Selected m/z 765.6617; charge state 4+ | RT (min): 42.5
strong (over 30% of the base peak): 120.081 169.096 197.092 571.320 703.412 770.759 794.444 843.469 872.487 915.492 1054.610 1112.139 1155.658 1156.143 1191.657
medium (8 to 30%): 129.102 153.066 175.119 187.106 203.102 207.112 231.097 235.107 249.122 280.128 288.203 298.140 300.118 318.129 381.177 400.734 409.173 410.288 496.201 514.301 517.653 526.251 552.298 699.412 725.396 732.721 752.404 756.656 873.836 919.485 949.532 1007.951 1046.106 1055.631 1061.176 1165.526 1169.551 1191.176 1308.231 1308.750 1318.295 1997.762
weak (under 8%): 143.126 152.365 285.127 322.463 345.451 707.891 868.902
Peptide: (ac)-TATESFASDPILYRPVAVALDTKGPEIR
Confidence: 0.90
Calculated monoisotopic mass: 3058.5975 Da
Precursor mass error: +6.6 ppm
Intensity explained: 65%
Protein match: Pyruvate kinase PKM (PKM, P14618)
Position in protein: 93-120
Neutral mass: 3058.618 Da
Residues whose order the peaks leave open: T1-E4, P10-I11, L12-L20, P25-E26
Annotated peaks: 120.08 = F immonium, 175.12 = y1, 187.11 = a2, 197.09 = b2-H2O, 203.10 = internal-TE-CO, 207.11 = internal-SF-CO, 231.10 = internal-TE, 235.11 = internal-SF, 288.20 = y2, 298.14 = b3-H2O, 300.12 = internal-SDP, 318.13 = internal-TES, 400.73 = y7++, 514.30 = y4, 571.32 = y5, 699.41 = y6, 703.41 = y19+++, 770.76 = y21+++, 794.44 = y22+++, 843.47 = y23+++, 872.49 = y24+++, 915.49 = y8, 949.53 = y17++, 1046.11 = y19-NH3++, 1054.61 = y19++, 1112.14 = y20++, 1155.66 = y21++, 1191.18 = y22++, 1308.23 = y24++

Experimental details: Material from Homo sapiens was analysed. Proteolytic enzyme: trypsin. Ion dissociation was performed by HCD.